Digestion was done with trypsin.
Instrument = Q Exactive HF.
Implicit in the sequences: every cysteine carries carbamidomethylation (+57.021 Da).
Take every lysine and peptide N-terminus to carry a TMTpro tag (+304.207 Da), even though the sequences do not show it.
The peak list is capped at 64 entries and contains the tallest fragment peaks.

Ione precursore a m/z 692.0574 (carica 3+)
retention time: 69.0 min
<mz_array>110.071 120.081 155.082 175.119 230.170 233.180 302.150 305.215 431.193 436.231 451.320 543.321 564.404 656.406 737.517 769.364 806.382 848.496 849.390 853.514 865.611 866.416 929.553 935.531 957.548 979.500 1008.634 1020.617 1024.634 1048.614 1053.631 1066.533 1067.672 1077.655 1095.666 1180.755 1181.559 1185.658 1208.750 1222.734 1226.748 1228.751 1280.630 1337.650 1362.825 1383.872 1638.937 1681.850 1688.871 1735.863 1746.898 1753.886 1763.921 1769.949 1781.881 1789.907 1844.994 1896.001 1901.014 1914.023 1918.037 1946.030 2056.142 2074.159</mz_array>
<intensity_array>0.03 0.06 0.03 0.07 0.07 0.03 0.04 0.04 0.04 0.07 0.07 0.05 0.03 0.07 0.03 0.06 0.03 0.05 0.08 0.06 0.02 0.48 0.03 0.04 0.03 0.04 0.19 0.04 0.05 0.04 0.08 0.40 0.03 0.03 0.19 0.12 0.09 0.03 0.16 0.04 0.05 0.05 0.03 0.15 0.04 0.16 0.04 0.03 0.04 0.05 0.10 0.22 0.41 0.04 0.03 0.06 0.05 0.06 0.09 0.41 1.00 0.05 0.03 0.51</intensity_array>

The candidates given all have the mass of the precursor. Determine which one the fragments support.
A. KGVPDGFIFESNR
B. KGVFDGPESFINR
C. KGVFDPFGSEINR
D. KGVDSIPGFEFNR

Answer: D

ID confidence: 99%
Peak labels:
ion	m/z
y_1	175.119
y_3	436.231
y_6	769.364
y_7	866.416
y_8	979.500
y_9	1066.533
y_10	1181.559
y_11	1280.630
y_12	1337.650
b_1	737.517
b_4	1008.634
b_5	1095.666
b_6	1208.750
b_8	1362.825
b_10	1638.937
y_7-NH3	849.390
b_5-H2O	1077.655
a_3	865.611
a_5	1067.672
a_6	1180.755
prec	2074.159
PGF internal	302.150
PGFE internal	431.193
imm F	120.081
tag ion	305.215